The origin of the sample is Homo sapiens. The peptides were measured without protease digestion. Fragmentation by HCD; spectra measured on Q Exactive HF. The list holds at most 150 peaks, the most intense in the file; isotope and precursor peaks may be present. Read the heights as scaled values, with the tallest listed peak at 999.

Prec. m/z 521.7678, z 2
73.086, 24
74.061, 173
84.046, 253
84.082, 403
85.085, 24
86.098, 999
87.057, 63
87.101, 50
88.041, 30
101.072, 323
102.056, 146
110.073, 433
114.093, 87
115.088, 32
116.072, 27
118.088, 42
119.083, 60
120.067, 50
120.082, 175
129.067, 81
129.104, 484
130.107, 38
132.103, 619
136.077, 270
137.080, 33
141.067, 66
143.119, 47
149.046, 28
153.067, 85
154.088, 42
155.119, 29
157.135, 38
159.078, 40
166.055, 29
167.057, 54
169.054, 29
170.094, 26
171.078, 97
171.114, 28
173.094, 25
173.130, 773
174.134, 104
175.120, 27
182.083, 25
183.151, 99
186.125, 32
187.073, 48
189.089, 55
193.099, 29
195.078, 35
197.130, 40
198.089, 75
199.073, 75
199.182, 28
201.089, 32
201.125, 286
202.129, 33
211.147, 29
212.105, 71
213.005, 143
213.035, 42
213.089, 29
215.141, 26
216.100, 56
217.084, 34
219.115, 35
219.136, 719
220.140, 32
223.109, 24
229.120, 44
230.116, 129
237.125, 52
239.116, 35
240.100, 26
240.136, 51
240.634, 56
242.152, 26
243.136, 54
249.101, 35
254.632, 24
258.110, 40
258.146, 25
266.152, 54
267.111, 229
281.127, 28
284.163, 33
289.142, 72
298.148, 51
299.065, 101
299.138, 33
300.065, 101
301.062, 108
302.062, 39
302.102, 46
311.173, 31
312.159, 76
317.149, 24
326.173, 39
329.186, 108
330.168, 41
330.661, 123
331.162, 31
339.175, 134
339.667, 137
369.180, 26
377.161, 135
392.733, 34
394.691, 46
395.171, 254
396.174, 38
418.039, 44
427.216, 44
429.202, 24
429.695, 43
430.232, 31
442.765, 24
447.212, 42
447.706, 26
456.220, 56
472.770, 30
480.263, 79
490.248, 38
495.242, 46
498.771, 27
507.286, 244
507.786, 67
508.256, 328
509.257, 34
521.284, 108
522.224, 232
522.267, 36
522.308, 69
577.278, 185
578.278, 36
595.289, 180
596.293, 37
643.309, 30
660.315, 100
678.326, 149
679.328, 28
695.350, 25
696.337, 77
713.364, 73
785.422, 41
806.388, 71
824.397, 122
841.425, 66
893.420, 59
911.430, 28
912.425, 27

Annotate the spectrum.
| m/z | ion |
|---|---|
| 74.061 | immonium T |
| 84.046 | immonium E-H2O |
| 86.098 | immonium L/I |
| 87.101 | immonium L/I M+1 |
| 101.072 | immonium Q |
| 102.056 | immonium E |
| 110.073 | immonium H |
| 114.093 | y1-H2O |
| 132.103 | y1 |
| 171.078 | int. ST-H2O |
| 189.089 | int. ST |
| 198.089 | int. QS-H2O |
| 201.125 | y2-H2O |
| 202.129 | y2-H2O M+1 |
| 212.105 | int. TQ-H2O |
| 216.100 | int. QS |
| 219.136 | y2 |
| 220.140 | y2 M+1 |
| 230.116 | int. TQ |
| 239.116 | a2 |
| 240.100 | int. EQ-H2O |
| 242.152 | int. QL |
| 249.101 | b2-H2O |
| 254.632 | b4^2 |
| 258.110 | int. EQ |
| 267.111 | b2 |
| 289.142 | b5-H2O^2 |
| 298.148 | b5^2 |
| 299.138 | int. STQ-H2O |
| 317.149 | int. STQ |
| 329.186 | y3-H2O |
| 330.168 | y3-NH3 |
| 339.667 | b6-H2O^2 |
| 377.161 | b3-H2O |
| 395.171 | b3 |
| 396.174 | b3 M+1 |
| 430.232 | y4-H2O |
| 447.212 | b8-H2O^2 |
| 447.706 | b8-NH3^2 |
| 456.220 | b8^2 |
| 480.263 | a4 |
| 490.248 | b4-H2O |
| 508.256 | b4 |
| 509.257 | b4 M+1 |
| 577.278 | b5-H2O |
| 578.278 | b5-H2O M+1 |
| 595.289 | b5 |
| 596.293 | b5 M+1 |
| 678.326 | b6-H2O |
| 679.328 | b6-H2O M+1 |
| 696.337 | b6 |
| 806.388 | b7-H2O |
| 824.397 | b7 |
| 893.420 | b8-H2O |
| 911.430 | b8 |
| 912.425 | b8 M+1 |

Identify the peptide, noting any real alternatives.
HEQLSTQSL
Confidence in the match: very high, 99%

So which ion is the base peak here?
The signal at m/z 86.098 is annotated immonium L/I: the immonium ion of leucine or isoleucine.

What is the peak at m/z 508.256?
m/z 508.256: b4, the first 4 residues (HEQL), charge 1+.

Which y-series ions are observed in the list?
y1 and y2.

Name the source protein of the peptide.
Clathrin heavy chain 1 (CLTC, Q00610), residues 690 to 698.